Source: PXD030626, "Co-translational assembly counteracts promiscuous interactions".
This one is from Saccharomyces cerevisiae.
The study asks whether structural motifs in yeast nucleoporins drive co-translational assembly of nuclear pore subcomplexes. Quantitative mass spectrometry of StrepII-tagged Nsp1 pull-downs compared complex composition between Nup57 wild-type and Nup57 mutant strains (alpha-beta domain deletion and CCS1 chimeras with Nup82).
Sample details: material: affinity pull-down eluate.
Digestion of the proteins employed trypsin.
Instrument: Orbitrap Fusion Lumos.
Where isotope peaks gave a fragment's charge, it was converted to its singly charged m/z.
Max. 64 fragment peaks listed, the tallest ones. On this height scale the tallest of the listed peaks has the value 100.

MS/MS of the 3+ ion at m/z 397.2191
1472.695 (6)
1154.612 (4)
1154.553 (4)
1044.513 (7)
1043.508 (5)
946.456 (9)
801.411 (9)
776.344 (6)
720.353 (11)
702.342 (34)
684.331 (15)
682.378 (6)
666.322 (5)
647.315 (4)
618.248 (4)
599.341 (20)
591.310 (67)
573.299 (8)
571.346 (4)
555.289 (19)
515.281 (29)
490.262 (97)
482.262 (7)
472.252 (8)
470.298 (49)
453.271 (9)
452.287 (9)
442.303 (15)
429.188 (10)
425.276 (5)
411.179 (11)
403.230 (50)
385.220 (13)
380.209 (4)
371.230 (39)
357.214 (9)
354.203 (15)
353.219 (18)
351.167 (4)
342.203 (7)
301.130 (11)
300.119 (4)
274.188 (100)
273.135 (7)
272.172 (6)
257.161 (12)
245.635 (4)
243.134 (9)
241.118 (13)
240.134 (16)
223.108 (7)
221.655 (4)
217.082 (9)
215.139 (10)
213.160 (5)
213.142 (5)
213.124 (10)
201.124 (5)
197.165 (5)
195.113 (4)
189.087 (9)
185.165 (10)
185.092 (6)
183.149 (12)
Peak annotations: 274.188 is y2+ +VR, 403.230 is y3+ +E, 490.262 is y4+ +S, 245.635 is y4++, 591.310 is y5+ +T, 720.353 is y6+ +E, 371.230 is b3+ +KEL, 470.298 is b4+ +V, 599.341 is b5+ +E, 257.161 is y2-NH3+, 385.220 is y3-H2O+, 472.252 is y4-H2O+, 573.299 is y5-H2O+, 702.342 is y6-H2O+, 801.411 is y7-H2O+, 1044.513 is y9-NH3+, 240.134 is b2-H2O+, 241.118 is b2-NH3+, 353.219 is b3-H2O+, 354.203 is b3-NH3+, 452.287 is b4-H2O+, 453.271 is b4-NH3+, 682.378 is b6-H2O+, 442.303 is a4+, 571.346 is a5+, 185.165 is internal-LV-CO, 189.087 is internal-TS, 213.160 is internal-LV, 215.139 is internal-EL-CO, 217.082 is internal-SE, 243.134 is internal-EL, 342.203 is internal-ELV
Best hit: KELVETSEVR, probability 0.99
Modifications: none
Calculated monoisotopic mass: 1188.6350 Da
Share of listed intensity explained: 74%
Species: Saccharomyces cerevisiae
Residues the ladder does not order: K1-L3, V9-R10